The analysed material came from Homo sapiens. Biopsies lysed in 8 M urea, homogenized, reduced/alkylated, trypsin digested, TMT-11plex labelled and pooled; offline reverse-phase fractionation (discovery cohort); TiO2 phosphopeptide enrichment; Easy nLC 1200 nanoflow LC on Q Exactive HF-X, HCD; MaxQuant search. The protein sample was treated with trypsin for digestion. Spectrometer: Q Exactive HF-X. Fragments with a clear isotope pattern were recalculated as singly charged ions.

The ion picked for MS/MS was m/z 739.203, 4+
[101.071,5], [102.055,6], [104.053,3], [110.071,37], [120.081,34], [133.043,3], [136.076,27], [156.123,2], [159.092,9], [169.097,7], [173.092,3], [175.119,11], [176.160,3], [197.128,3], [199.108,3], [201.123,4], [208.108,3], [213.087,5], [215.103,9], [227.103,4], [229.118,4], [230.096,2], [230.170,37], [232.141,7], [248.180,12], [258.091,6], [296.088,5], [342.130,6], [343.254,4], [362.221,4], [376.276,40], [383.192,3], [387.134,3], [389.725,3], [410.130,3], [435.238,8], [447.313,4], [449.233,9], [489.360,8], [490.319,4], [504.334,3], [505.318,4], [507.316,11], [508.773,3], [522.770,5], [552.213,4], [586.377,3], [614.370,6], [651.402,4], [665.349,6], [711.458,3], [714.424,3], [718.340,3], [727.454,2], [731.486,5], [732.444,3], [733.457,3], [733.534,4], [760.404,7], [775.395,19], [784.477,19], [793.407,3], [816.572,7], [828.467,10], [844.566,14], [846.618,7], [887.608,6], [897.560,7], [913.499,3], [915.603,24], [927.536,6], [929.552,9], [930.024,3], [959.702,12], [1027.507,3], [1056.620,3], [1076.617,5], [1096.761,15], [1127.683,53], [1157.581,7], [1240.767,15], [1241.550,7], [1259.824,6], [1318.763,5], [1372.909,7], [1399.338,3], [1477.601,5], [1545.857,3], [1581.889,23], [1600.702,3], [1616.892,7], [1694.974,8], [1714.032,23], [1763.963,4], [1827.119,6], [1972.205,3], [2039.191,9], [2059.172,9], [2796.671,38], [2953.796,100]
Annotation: y(1) (376.276), y(2) (733.534), y(3) (846.618), y(4) (959.702), y(5) (1096.761), y(6) (1259.824), y(7) (1372.909), y(10) (1714.032), y(11) (1827.119), y(13) (2039.191), b(3) (731.486), b(4) (844.566), b(5) (915.603), b(7) (1127.683), b(8) (1240.767), b(11) (1581.889), b(12) (1694.974), a(4) (816.572), a(5) (887.608), parent (2953.796), int. PED (342.130), imm(E) (102.055), imm(H) (110.071), imm(Y) (136.076), cleaved tag (230.170)
Interpretation: [+229.1629]-SK[+229.1629]GLAPDLPEDLYHLIK[+229.1629]K[+229.1629], probability 0.99
Molecular formula: C126[13C]16H233N27[15N]4O35
Monoisotopic mass: 2952.7824 Da
Share of listed intensity explained: 52%
Bond coverage: 12 of 17
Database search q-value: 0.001
From protein: Small ribosomal subunit protein uS15 (RPS13, P62277)
Organism: Homo sapiens
Neutral mass: 2952.783 Da